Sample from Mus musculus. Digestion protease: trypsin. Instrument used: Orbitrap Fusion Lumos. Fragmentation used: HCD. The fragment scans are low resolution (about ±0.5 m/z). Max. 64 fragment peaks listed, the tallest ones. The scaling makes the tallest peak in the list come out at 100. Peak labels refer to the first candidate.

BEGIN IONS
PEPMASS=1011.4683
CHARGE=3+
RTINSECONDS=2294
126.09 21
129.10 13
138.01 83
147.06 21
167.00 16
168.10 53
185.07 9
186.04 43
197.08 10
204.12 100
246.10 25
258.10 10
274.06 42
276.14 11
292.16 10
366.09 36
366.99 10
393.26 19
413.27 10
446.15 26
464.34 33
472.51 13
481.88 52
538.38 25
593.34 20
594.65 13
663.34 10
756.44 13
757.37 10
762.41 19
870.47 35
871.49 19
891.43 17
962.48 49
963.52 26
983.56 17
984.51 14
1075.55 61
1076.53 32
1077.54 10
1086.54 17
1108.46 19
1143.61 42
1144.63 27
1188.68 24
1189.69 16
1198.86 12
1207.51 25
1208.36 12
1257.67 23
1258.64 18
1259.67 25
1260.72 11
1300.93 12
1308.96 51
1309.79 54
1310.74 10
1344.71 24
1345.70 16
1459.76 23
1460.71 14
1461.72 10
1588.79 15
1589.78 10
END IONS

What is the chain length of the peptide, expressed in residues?
Residues: 27.

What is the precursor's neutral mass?
Result 3031.383 Da; calc: (m/z − 1.00728) × 3.

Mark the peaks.
147.06 = y1+ | 246.10 = y2+ | 393.26 = y3+ | 464.34 = y4+ | 593.34 = y5+ | 756.44 = y6+ | 870.47 = y7+ | 983.56 = y8+ | 1086.54 = y9+ | 1143.61 = y10+ | 1257.67 = y11+ | 1344.71 = y12+ | 1459.76 = y13+ | 1588.79 = y14+ | 276.14 = b2+ | 663.34 = b5+ | 762.41 = b6+ | 891.43 = b7+ | 446.15 = b7++ | 962.48 = b8+ | 481.88 = b8++ | 1075.55 = b9+ | 538.38 = b9++ | 1188.68 = b10+ | 1259.67 = b11+ | 129.10 = y1-H2O+ | 258.10 = b2-H2O+ | 871.49 = y7+ isotope | 963.52 = b8+ isotope | 1076.53 = b9+ isotope | 1144.63 = y10+ isotope | 1189.69 = b10+ isotope | 1258.64 = y11+ isotope | 1260.72 = b11+ isotope | 1345.70 = y12+ isotope | 1460.71 = y13+ isotope | 1589.78 = y14+ isotope

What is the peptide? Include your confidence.
1. M[+15.9949]KEEEVEALLAGQEDSNGCINYEAFVK [very high, 99%]

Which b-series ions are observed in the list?
b2, b5, b6, b7, b8, b9, b10 and b11.